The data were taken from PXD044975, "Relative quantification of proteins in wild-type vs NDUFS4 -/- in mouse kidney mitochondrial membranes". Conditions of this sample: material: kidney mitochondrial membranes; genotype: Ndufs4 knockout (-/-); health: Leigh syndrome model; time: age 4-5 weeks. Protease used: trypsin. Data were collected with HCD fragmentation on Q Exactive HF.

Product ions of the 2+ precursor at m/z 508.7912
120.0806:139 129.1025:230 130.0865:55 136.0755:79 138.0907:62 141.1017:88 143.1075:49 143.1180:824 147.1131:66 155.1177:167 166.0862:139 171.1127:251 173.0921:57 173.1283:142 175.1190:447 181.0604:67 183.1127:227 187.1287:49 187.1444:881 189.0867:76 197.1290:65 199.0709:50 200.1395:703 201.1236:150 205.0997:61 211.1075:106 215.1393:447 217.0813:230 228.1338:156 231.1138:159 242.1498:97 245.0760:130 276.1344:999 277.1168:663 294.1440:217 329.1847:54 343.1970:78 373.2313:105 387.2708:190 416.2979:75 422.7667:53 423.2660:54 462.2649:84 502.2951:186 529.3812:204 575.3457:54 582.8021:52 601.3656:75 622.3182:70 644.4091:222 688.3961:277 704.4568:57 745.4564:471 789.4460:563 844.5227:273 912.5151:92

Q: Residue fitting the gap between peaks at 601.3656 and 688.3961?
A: Peak-to-peak difference 87.0305; matches serine (S), residue mass 87.0320.

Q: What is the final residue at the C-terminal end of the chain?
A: Arginine, i.e. R.

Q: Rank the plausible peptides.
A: NLTSVDLVR
P(correct): 99%
Runners-up: none close

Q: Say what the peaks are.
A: 175.1190 [y1+ +R] | 387.2708 [y3+ +LV] | 502.2951 [y4+ +D] | 601.3656 [y5+ +V] | 688.3961 [y6+ +S] | 789.4460 [y7+ +T] | 228.1338 [b2+ +NL] | 329.1847 [b3+ +T] | 211.1075 [b2-NH3+] | 200.1395 [a2+]